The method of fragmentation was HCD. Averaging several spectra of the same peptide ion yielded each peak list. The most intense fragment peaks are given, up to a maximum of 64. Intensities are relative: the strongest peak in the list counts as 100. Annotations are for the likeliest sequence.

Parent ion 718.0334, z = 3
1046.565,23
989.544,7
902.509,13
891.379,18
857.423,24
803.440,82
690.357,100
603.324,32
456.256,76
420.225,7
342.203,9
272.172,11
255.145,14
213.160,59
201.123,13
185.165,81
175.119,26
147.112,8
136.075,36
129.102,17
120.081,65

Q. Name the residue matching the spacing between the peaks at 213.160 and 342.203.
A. The spacing comes out at 129.043. That corresponds to glutamate (E), residue mass 129.043.

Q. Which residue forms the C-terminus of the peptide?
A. R = arginine.

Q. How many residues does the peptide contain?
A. It contains 20 residues.

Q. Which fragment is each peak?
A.
175.119 → y1
272.172 → y2
456.256 → y4
603.324 → y5
690.357 → y6
803.440 → y7
902.509 → y8
989.544 → y9
1046.565 → y10
857.423 → y16 2+
213.160 → b2
342.203 → b3
255.145 → y2-NH3
185.165 → a2
201.123 → IS internal
420.225 → PPPQ internal
120.081 → imm. F

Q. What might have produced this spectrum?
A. LVEPPPQGC[Carbamidomethyl]QGSVISFPSPR (99%)

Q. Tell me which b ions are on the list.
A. b2 and b3.

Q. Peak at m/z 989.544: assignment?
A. Peak m/z 989.544 -> y9: the last 9 residues (SVISFPSPR), charge 1+.